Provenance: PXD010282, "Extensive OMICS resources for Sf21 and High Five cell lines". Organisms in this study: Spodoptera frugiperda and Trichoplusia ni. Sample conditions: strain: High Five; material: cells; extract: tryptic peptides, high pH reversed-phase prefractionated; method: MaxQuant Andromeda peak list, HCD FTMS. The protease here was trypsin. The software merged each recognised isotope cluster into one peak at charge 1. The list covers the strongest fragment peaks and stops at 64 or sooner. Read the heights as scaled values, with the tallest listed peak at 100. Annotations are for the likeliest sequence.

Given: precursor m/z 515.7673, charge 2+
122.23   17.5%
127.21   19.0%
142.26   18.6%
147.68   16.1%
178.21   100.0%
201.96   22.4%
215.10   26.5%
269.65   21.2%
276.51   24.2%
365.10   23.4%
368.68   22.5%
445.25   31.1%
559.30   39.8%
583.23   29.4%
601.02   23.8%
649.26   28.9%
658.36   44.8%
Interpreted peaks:
y_4: 445.25
y_5 +N: 559.30
y_6 +V: 658.36
b_2 +VD: 215.10
Suggested sequence: VDSAVNAAQR (prob. 90%)
Mass error: -0.3 ppm
Explained intensity: 28%
Precursor neutral mass: 1029.520 Da